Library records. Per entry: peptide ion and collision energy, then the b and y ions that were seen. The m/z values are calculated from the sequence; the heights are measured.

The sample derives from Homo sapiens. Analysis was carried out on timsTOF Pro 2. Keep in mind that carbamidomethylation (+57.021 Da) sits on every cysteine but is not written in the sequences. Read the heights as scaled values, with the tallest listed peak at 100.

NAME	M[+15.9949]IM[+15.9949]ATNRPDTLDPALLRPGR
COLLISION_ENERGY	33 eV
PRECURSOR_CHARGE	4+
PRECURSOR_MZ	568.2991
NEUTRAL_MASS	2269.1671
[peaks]
261.127   32.62 (b2)
329.193   22.83 (y3)
408.162   34.79 (b3)
440.280   100.00 (y8++)
485.294   45.65 (y4)
554.335   54.35 (y10++)
604.859   25.54 (y11++)
662.373   52.20 (y12++)
710.899   45.12 (y13++)
711.462   32.62 (y6)
780.363   35.86 (b14++)
850.391   36.40 (b7)
879.552   34.23 (y8)
893.447   28.81 (b16++)
896.495   22.28 (y16++)
932.013   43.48 (y17++)
971.498   14.14 (b17++)
994.579   28.81 (y9)

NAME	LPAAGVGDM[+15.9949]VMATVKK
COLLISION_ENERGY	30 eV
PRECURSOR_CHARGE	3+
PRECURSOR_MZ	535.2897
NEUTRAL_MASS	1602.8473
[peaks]
282.181   87.26 (b3)
462.256   21.66 (y8++)
475.324   59.86 (y4)
509.308   5.73 (b6)
546.361   80.91 (y5)
548.280   40.14 (y10++)
566.330   51.61 (b7)
597.815   55.42 (y11++)
626.325   57.96 (y12++)
661.844   62.40 (y13++)
677.401   100.00 (y6)
681.357   61.13 (b8)
697.363   86.62 (y14++)
745.889   50.34 (y15++)
776.470   60.50 (y7)
828.392   21.02 (b9)
927.460   15.28 (b10)
1038.532   37.57 (y9)
1095.554   13.38 (y10)
1194.622   5.73 (y11)
1393.718   30.57 (y14)

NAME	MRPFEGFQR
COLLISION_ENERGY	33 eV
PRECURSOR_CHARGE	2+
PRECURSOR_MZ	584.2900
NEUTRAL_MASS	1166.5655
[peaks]
288.149   18.24 (b2)
303.178   43.65 (y2)
507.267   45.31 (y4)
532.270   51.37 (b4)
636.310   49.17 (y5)
661.313   27.08 (b5)
718.334   28.17 (b6)
783.378   53.03 (y6)
865.403   17.13 (b7)
880.431   100.00 (y7)
993.461   29.83 (b8)

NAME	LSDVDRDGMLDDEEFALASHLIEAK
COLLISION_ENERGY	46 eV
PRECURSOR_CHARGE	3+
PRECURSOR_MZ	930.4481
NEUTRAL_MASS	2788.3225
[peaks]
316.150   67.63 (b3)
347.193   44.90 (y3)
399.229   93.16 (y7++)
434.748   24.43 (y8++)
460.277   71.04 (y4)
491.290   51.12 (y9++)
526.809   46.02 (y10++)
530.246   26.15 (b5)
573.361   28.42 (y5)
600.343   57.37 (y11++)
664.864   51.71 (y12++)
666.790   42.60 (b12++)
710.420   60.21 (y6)
729.385   60.79 (y13++)
731.312   63.09 (b13++)
786.899   45.46 (y14++)
795.833   35.23 (b14++)
797.452   69.34 (y7)
801.374   11.93 (b7)
858.395   23.86 (b8)
868.489   51.71 (y8)
900.954   100.00 (y16++)
981.573   36.94 (y9)
989.436   19.32 (b9)
994.985   50.00 (y18++)
1052.610   11.93 (y10)
1102.520   24.43 (b10)
1108.992   75.59 (b20++)
1130.549   21.02 (y20++)
1199.678   23.86 (y11)
1217.547   42.60 (b11)
1222.076   48.29 (b22++)
1286.597   37.50 (b23++)
1322.116   32.40 (b24++)
1328.721   52.29 (y12)
1332.574   5.68 (b12)
1457.763   26.15 (y13)
1461.616   35.23 (b13)
1590.659   44.31 (b14)

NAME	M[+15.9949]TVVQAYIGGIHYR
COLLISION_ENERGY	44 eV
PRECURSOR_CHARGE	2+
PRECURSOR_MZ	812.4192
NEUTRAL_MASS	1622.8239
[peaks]
249.090   37.67 (b2)
348.159   100.00 (b3)
447.227   84.77 (b4)
475.241   32.62 (y3)
575.286   63.77 (b5)
645.347   44.21 (y5)
646.323   68.85 (b6)
702.368   63.77 (y6)
809.386   51.46 (b7)
815.452   42.75 (y7)
978.516   73.19 (y8)
979.492   97.80 (b9)
1049.553   39.84 (y9)
1149.597   15.22 (b11)
1177.611   42.04 (y10)
1276.680   15.94 (y11)
1476.796   19.57 (y13)

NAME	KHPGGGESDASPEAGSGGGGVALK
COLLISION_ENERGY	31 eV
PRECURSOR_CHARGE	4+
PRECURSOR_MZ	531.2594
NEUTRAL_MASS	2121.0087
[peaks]
260.197   36.55 (y2)
266.161   36.04 (b2)
363.214   16.25 (b3)
468.712   27.93 (b10++)
477.257   14.72 (b5)
487.324   32.50 (y5)
512.228   100.00 (b11++)
544.345   37.06 (y6)
550.291   49.76 (y13++)
560.755   59.91 (b12++)
601.367   46.19 (y7)
625.276   38.57 (b13++)
658.388   31.98 (y8)
663.321   5.08 (b7)
745.420   40.11 (y9)
750.353   22.34 (b8)
802.442   56.84 (y10)
846.864   64.99 (b20++)
865.380   17.26 (b9)
873.479   27.42 (y11)
936.417   27.93 (b10)
1002.521   24.37 (y12)
1023.449   41.11 (b11)

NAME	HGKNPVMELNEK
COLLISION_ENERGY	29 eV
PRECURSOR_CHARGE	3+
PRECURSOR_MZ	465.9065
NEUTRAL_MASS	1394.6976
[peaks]
276.155   7.09 (y2)
323.183   59.86 (b3)
390.198   48.83 (y3)
437.226   96.83 (b4)
447.219   74.80 (b8++)
503.282   44.09 (y4)
534.278   57.47 (b5)
560.782   62.99 (b10++)
629.827   100.00 (y11++)
632.325   23.62 (y5)
633.347   48.83 (b6)
763.365   82.67 (y6)
764.387   15.75 (b7)
959.487   18.12 (y8)
1073.530   35.42 (y9)

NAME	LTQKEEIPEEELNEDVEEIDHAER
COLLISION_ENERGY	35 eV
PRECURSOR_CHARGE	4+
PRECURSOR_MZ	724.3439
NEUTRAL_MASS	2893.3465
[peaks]
365.193   56.54 (b6++)
375.199   26.56 (y3)
435.209   81.64 (y7++)
470.261   55.08 (b8++)
471.293   26.56 (b4)
499.731   60.40 (y8++)
512.258   31.40 (y4)
549.265   42.99 (y9++)
600.335   17.87 (b5)
606.778   39.62 (y10++)
627.284   27.54 (y5)
663.825   34.30 (b11++)
671.299   38.16 (y11++)
728.321   71.48 (y12++)
729.378   71.48 (b6)
777.388   37.67 (b13++)
784.863   22.71 (y13++)
841.910   34.79 (b14++)
842.462   100.00 (b7)
849.384   21.74 (y14++)
869.411   31.88 (y7)
913.906   35.74 (y15++)
939.515   29.47 (b8)
978.427   47.83 (y16++)
998.454   23.19 (y8)
1026.953   25.12 (y17++)
1068.557   27.05 (b9)
1097.522   50.73 (y9)
1197.600   17.40 (b10)
1212.549   4.35 (y10)
1326.642   33.81 (b11)

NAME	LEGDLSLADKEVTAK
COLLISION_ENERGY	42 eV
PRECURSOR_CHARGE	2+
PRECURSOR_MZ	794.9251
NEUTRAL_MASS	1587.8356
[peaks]
319.198   74.71 (y3)
528.266   56.05 (b5)
790.430   41.75 (y7)
861.468   100.00 (y8)
974.552   60.45 (y9)
1061.584   62.65 (y10)
1171.584   59.33 (b11)
1174.668   83.50 (y11)
1346.716   83.50 (y13)
1442.737   39.55 (b14)

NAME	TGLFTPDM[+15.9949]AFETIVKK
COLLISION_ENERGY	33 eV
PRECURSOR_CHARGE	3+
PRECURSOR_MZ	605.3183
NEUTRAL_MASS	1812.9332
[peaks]
272.160   48.85 (b3)
275.208   52.29 (y2)
520.277   42.53 (b5)
588.408   40.80 (y5)
599.313   100.00 (y10++)
647.839   48.85 (y11++)
698.363   37.94 (y12++)
717.451   26.44 (y6)
732.356   14.37 (b7)
771.897   35.06 (y13++)
828.439   43.12 (y14++)
856.950   54.00 (y15++)
864.519   58.06 (y7)
879.392   14.37 (b8)
935.556   22.41 (y8)
950.429   32.18 (b9)
1197.618   41.38 (y10)
1294.671   31.03 (y11)

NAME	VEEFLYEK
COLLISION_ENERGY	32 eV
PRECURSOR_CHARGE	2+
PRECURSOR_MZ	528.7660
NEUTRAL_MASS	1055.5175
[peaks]
276.155   74.80 (y2)
439.219   49.58 (y3)
552.303   60.50 (y4)
699.371   21.01 (y5)
828.414   100.00 (y6)
910.419   38.65 (b7)
957.456   76.46 (y7)

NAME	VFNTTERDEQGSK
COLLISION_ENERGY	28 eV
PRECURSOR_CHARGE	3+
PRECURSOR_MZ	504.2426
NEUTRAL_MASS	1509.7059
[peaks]
419.225   8.47 (y4)
525.247   12.54 (y9++)
548.267   34.23 (y5)
575.770   22.03 (y10++)
632.792   100.00 (y11++)
663.294   17.97 (y6)
706.326   56.59 (y12++)
1092.496   16.94 (b9)
1150.533   38.65 (y10)

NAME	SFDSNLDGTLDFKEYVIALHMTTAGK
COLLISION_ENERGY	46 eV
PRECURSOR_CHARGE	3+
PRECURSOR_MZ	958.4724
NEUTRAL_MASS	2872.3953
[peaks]
235.108   37.01 (b2)
350.135   33.18 (b3)
373.187   50.49 (y7++)
376.219   30.76 (y4)
437.167   39.89 (b4)
477.267   33.64 (y5)
521.789   77.39 (y10++)
551.210   25.00 (b5)
608.307   38.94 (y6)
664.294   77.88 (b6)
717.377   46.63 (y13++)
745.366   34.13 (y7)
779.321   41.36 (b7)
781.424   37.01 (y14++)
785.357   81.25 (b14++)
854.958   26.93 (y15++)
858.450   22.60 (y8)
912.472   30.30 (y16++)
916.423   33.18 (b16++)
929.487   27.88 (y9)
937.390   27.88 (b9)
969.014   37.99 (y17++)
972.965   41.82 (b17++)
1008.483   26.44 (b18++)
1019.538   22.12 (y18++)
1042.571   44.70 (y10)
1048.048   100.00 (y19++)
1105.562   71.14 (y20++)
1133.555   25.00 (b20++)
1141.640   12.50 (y11)
1162.104   26.93 (y21++)
1165.501   27.39 (b11)
1199.075   4.33 (b21++)
1219.125   51.90 (y22++)
1249.599   28.37 (b22++)
1262.641   21.63 (y23++)
1300.123   21.15 (b23++)
1304.703   4.33 (y12)
1312.569   10.58 (b12)
1320.155   64.40 (y24++)
1433.746   25.49 (y13)
1569.707   20.19 (b14)